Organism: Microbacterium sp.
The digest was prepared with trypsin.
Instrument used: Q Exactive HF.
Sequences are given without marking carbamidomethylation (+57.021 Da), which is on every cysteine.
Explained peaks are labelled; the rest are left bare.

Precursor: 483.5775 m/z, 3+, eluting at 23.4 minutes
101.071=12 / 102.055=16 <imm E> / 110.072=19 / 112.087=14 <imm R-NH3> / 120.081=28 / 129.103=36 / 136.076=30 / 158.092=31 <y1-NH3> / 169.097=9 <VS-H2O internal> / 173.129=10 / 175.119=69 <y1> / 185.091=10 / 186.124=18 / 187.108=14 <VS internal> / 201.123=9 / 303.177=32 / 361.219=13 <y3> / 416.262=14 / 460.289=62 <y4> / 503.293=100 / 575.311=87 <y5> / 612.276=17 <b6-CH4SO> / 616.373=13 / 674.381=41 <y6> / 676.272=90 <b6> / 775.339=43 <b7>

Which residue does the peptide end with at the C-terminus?
R = arginine.

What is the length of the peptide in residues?
13 residues in total.

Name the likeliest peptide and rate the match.
RM(ox)GADEVVDVSVR (0.99)

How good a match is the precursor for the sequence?
With a calculated m/z of 483.5769, the error comes to +1.2 ppm.

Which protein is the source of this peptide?
L-threonine 3-dehydrogenase (F6W70_09925, A0AAD3X5K5, Microbacterium maritypicum), residues 206 to 218; it is shared, with other genes numbering 2.

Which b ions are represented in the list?
b6 and b7.

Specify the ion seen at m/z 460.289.
That peak, m/z 460.289, is y4: the last 4 residues (VSVR), charge 1+.